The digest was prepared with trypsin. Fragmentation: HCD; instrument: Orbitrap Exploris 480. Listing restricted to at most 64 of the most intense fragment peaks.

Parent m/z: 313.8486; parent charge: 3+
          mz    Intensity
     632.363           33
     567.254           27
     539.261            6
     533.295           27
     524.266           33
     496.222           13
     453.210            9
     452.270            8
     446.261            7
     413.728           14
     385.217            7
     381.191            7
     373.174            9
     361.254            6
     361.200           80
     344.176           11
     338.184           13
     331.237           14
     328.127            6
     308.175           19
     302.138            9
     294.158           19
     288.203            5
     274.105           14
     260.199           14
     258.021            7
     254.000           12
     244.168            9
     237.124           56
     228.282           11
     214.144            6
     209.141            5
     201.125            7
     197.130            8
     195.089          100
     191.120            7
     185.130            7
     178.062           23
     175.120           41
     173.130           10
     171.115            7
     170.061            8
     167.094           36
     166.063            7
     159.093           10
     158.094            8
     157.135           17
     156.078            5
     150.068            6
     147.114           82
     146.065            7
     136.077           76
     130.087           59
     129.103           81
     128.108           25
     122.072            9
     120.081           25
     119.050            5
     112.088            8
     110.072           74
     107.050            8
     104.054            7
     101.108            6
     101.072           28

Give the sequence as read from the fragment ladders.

Precursor m/z 313.8486 at 3+ works out to 938.524 Da neutral mass.

y series from the C-terminal end, starting value H2O + H+ (19.018):
y1 147.114: +128.096 = K
y2 260.199: +113.085 = L/I
y3 331.237: +71.038 = A
y4 446.261: +115.024 = D
y5 533.295: +87.034 = S
y6 632.363: +99.068 = V
Last y ion to whole peptide (MH+): 307.17 = a stretch of undetermined residues

The b series is read from the N-terminus and starts from a proton (1.007):
b2 171.115: +170.108 = a gap (could be A + V, or G + L/I, in either order)
b3 308.175: +137.060 = H

Reading, N- to C-terminus: [170.108 Da]HVSDALK (unresolved stretches are given as masses). Any L could be I.

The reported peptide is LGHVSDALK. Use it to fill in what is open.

LG weighs 170.106, for the gap of 170.108.
Total: 938.519 Da calculated, 938.524 Da from the precursor.

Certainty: very high
Marked peaks: 147.114: y1, 260.199: y2, 331.237: y3, 446.261: y4, 533.295: y5, 632.363: y6, 385.217: y7++, 413.728: y8++, 171.115: b2, 308.175: b3, 129.103: y1-H2O, 130.087: y1-NH3, 274.105: internal-SDA, 294.158: internal-GHV, 302.138: internal-VSD, 373.174: internal-VSDA, 381.191: internal-GHVS, 101.108: immonium K, 110.072: immonium H